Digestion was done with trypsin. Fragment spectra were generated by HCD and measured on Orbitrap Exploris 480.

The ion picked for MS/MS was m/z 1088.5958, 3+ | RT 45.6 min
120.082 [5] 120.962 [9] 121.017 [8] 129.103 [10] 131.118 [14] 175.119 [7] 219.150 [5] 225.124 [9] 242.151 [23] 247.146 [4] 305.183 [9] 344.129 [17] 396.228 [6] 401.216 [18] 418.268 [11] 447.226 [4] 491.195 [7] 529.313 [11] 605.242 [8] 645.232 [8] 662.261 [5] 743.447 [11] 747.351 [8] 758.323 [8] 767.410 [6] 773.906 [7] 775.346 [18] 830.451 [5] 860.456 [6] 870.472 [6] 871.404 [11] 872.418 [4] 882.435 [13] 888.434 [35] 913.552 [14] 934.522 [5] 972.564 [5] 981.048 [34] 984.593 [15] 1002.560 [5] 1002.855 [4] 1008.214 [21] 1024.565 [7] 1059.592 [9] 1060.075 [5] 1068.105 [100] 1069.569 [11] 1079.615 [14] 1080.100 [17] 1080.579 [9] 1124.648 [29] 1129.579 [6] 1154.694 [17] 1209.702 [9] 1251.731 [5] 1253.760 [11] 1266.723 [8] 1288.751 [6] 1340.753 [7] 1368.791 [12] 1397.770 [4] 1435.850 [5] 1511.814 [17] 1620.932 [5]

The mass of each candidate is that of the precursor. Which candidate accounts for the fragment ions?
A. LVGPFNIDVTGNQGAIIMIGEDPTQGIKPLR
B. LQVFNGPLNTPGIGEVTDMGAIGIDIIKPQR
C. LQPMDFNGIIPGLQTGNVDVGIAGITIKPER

Best fit: C

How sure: 99%
Peaks accounted for: 120.082 -> immonium F, 175.119 -> y1, 225.124 -> b2-NH3, 242.151 -> b2, 344.129 -> int PMD, 396.228 -> int PGLQ, 401.216 -> y3, 529.313 -> y4, 605.242 -> int PMDFN, 662.261 -> int PMDFNG, 743.447 -> y6, 913.552 -> y8, 934.522 -> y18 2+, 984.593 -> y9, 1008.214 -> y29 3+, 1059.592 -> y21-NH3 2+, 1068.105 -> y21 2+, 1124.648 -> y22 2+, 1129.579 -> b10, 1154.694 -> y11, 1209.702 -> y24 2+, 1253.760 -> y12, 1266.723 -> y25 2+, 1368.791 -> y13, 1397.770 -> y27 2+, 1511.814 -> y29 2+, 1620.932 -> y16-H2O